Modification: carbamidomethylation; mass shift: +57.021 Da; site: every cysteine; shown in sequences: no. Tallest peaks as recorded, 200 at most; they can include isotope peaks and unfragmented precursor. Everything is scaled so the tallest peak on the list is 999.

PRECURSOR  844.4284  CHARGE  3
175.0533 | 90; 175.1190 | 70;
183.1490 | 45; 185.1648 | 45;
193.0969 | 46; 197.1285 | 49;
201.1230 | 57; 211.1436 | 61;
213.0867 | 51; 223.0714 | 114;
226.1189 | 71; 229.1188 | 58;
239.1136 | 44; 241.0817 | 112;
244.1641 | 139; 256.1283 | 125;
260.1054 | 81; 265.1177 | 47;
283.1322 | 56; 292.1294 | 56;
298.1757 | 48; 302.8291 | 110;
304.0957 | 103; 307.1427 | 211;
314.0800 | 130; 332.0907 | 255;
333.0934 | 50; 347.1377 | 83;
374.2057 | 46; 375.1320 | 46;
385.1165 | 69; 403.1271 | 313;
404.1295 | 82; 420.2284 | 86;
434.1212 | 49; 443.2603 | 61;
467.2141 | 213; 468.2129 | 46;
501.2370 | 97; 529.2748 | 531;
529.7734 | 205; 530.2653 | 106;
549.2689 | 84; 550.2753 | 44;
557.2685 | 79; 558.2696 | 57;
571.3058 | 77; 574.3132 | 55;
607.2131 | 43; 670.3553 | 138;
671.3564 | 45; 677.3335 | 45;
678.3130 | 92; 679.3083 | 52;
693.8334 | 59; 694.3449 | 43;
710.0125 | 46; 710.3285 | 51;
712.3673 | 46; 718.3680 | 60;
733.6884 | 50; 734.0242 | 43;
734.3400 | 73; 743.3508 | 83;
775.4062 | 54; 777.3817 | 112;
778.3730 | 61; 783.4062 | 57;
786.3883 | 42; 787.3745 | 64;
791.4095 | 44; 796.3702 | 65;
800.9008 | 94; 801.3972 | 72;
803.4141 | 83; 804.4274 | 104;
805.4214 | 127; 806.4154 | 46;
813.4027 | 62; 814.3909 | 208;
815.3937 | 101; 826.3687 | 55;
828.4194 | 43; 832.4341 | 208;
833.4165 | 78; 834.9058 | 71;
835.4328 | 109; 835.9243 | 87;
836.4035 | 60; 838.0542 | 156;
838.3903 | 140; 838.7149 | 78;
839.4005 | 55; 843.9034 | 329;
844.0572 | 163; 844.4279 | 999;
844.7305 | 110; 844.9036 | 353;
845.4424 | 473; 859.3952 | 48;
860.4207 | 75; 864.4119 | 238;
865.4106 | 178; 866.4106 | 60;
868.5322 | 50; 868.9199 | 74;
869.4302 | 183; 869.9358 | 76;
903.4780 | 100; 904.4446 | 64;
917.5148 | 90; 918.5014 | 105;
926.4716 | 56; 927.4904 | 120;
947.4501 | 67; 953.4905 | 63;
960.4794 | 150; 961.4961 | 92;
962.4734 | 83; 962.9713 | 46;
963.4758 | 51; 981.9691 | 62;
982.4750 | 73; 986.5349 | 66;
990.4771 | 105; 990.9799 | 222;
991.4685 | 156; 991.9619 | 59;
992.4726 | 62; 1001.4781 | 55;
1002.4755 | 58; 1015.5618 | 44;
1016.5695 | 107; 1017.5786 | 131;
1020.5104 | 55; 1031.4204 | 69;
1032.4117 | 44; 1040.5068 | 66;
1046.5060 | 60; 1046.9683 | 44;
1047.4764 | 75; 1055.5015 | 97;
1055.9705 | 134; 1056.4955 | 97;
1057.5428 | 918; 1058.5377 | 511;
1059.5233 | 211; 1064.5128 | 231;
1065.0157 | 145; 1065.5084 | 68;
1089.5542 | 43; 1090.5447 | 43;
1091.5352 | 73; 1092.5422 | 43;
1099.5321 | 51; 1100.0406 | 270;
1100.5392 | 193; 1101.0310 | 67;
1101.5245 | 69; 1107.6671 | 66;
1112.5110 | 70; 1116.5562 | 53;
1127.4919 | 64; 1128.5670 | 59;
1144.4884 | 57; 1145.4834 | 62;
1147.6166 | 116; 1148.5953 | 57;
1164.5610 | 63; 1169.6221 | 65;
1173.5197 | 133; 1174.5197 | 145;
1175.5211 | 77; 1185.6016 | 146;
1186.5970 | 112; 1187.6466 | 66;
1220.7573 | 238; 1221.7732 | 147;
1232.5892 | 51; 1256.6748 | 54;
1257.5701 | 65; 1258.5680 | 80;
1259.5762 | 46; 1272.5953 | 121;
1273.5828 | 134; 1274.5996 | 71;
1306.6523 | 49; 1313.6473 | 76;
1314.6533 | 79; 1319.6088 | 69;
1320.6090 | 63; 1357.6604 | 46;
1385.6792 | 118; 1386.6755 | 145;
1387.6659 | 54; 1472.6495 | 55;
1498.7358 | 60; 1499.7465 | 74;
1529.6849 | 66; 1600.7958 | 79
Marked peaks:
| m/z | ion |
|---|---|
| 244.1641 | y2 |
| 443.2603 | y4 |
| 775.4062 | y8 |
| 832.4341 | y9 |
| 903.4780 | y10 |
| 960.4794 | y11 |
| 1057.5428 | y12 |
| 529.2748 | y12++ |
| 1128.5670 | y13 |
| 1185.6016 | y14 |
| 1313.6473 | y16 |
| 260.1054 | b2 |
| 347.1377 | b3 |
| 557.2685 | b5 |
| 670.3553 | b6 |
| 927.4904 | b9 |
| 298.1757 | y3-NH3 |
| 1040.5068 | y12-NH3 |
| 1385.6792 | b14-H2O |
| 1386.6755 | b14-NH3 |
| 844.4279 | precursor+++ |
| 226.1189 | int(GAP) |
| 529.7734 | y12++ isotope |
| 558.2696 | b5 isotope |
| 671.3564 | b6 isotope |
| 1058.5377 | y12 isotope |
| 1186.5970 | y14 isotope |
| 1314.6533 | y16 isotope |
First choice: VCSPIISGLYQGAGAPGAGGFGAQAPK
Certainty: probable
Competing matches: none close
PTMs: only the fixed ones
Chemical formula: C112H175N31O34S
Theoretical neutral mass: 2530.2638 Da
Precursor error: -0.2 ppm
Matched intensity: 26%
Neutral mass: 2530.263 Da
Residues whose order the peaks leave open: V1-C2, P4-I5, S7-L9, Y10-Q11, G12-A13, G20-A23, Q24-A25, P26-K27

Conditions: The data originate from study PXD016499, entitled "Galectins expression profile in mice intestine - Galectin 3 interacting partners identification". Sample origin: Mus musculus. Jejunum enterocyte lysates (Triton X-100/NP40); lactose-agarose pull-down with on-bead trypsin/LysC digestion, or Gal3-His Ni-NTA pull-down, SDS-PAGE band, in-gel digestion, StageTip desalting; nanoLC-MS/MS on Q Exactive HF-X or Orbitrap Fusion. Sample conditions: strain: C57BL/6; material: jejunum enterocytes. Protease used: trypsin. MS2 fragmentation method: HCD.